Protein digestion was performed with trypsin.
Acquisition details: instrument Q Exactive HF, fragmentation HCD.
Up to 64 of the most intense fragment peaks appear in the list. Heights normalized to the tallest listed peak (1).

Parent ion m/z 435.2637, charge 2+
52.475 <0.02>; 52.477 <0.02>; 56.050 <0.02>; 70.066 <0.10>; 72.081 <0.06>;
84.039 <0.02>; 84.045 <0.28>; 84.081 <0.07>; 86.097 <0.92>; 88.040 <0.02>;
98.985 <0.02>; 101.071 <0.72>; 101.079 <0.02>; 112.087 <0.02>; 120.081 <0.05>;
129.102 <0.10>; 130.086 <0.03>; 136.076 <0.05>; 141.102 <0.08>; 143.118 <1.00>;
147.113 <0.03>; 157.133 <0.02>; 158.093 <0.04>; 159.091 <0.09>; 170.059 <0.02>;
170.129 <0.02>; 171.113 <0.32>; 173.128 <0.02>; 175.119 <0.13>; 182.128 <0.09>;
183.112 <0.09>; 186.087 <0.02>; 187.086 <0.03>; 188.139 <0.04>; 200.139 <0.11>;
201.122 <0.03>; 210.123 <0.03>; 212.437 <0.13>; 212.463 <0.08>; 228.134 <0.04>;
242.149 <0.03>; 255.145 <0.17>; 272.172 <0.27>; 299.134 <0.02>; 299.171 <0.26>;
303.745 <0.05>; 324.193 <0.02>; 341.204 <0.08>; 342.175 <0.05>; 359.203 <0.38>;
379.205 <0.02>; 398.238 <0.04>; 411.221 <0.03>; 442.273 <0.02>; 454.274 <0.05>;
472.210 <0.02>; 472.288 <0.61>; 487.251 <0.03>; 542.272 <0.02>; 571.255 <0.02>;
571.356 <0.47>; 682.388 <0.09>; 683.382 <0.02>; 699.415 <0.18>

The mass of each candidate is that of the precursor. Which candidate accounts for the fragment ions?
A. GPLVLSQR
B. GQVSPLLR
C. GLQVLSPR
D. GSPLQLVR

Option C: GLQVLSPR.

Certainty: 99%
Marked peaks: 175.119 [y(1)], 272.172 [y(2)], 359.203 [y(3)], 472.288 [y(4)], 571.356 [y(5)], 699.415 [y(6)], 171.113 [b(2)], 299.171 [b(3)], 398.238 [b(4)], 158.093 [y(1)-NH3], 255.145 [y(2)-NH3], 342.175 [y(3)-NH3], 454.274 [y(4)-H2O], 228.134 [y(4)-NH3^2+], 682.388 [y(6)-NH3], 341.204 [y(6)-H2O^2+], 143.118 [a(2)], 173.128 [internal LS-CO], 183.112 [internal LS-H2O], 201.122 [internal LS], 242.149 [internal LQ], 70.066 [immonium P], 72.081 [immonium V], 84.045 [immonium Q-NH3], 86.097 [immonium L/I], 101.071 [immonium Q], 112.087 [immonium R-NH3]